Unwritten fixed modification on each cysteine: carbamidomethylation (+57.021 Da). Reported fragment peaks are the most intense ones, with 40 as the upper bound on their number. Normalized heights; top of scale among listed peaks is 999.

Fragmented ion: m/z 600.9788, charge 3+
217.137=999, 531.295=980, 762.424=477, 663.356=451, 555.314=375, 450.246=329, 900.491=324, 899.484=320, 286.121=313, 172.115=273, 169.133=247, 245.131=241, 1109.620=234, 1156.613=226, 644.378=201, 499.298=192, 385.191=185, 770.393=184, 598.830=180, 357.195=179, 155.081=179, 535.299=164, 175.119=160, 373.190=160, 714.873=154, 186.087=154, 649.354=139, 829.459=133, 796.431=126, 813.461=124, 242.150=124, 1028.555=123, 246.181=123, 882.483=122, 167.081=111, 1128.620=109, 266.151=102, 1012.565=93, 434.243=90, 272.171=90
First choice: MLQMTSPLHVQAAAFR, 99%
Modified residues: none
Precursor mass error: -1.6 ppm
Matched intensity: 50%
Backbone bonds with an ion: 11 of 15
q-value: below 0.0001
Protein: Uncharacterized protein (SPO1352a, V5V0J8)
Position in protein: 1-16
Precursor neutral mass: 1799.915 Da
Residues the ladder does not order: M1-L2, A12-F15
Assignments:
- 175.12: y1
- 217.14: a2
- 242.15: internal-LQ
- 245.13: b2
- 373.19: b3
- 450.25: y8(2+)
- 535.30: y5
- 555.31: y10(2+)
- 598.83: y11(2+)
- 649.35: y12(2+)
- 663.36: y6
- 714.87: y13(2+)
- 762.42: y7
- 770.39: y14-NH3(2+)
- 899.48: y8
- 1012.57: y9
- 1109.62: y10
Probably co-isolated: IMLRELGSAGQIPGMVK [z=3] - y2 246.18, y4 434.24, y5 531.30, y6 644.38, b7 813.46, y8 829.46, b8 900.49, b10 1028.56, b11 1156.61

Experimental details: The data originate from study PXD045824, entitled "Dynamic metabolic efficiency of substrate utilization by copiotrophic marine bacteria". Species in the dataset: Alteromonas macleodii and Ruegeria pomeroyi DSS-3. The sample: strain: DSS-3; material: cells; medium: glucose + acetate. Cleavage enzyme: trypsin. The data come from Orbitrap Fusion.